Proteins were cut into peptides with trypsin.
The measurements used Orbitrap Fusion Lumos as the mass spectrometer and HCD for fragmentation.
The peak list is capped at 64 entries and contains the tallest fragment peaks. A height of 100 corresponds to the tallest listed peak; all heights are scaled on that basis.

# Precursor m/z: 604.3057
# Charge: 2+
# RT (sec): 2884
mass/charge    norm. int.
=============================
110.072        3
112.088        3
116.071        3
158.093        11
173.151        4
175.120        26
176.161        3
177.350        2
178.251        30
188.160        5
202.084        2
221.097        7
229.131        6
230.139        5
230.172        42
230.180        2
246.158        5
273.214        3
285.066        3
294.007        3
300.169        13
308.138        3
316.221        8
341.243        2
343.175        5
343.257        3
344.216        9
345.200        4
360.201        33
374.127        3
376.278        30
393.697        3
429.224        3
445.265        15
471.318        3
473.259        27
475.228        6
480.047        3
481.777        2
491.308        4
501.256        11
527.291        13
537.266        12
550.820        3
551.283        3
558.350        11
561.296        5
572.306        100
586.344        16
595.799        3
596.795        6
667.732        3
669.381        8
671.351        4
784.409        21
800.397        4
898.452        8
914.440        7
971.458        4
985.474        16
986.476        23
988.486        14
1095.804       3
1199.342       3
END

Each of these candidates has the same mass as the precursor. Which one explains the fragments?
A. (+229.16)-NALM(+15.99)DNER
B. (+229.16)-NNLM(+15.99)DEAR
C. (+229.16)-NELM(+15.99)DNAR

C, that is, (+229.16)-NELM(+15.99)DNAR. The b and y ion matches total 2 for A, 3 for B and 7 for C.

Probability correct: 99%
Peak labels: 572.306: prec-CH4SO^2+; 230.172: intact tag; 360.201: y3; 473.259: b2; 175.120: y1; 784.409: b5-CH4SO; 586.344: b3; 445.265: a2; 558.350: a3; 158.093: y1-NH3; 344.216: b1; 898.452: b6-CH4SO; 316.221: a1; 669.381: b4-CH4SO; 229.131: y2-NH3; 475.228: y4; 343.175: y3-NH3; 246.158: y2; 671.351: y6-CH4SO; 800.397: y7-CH4SO; 112.088: immonium R-NH3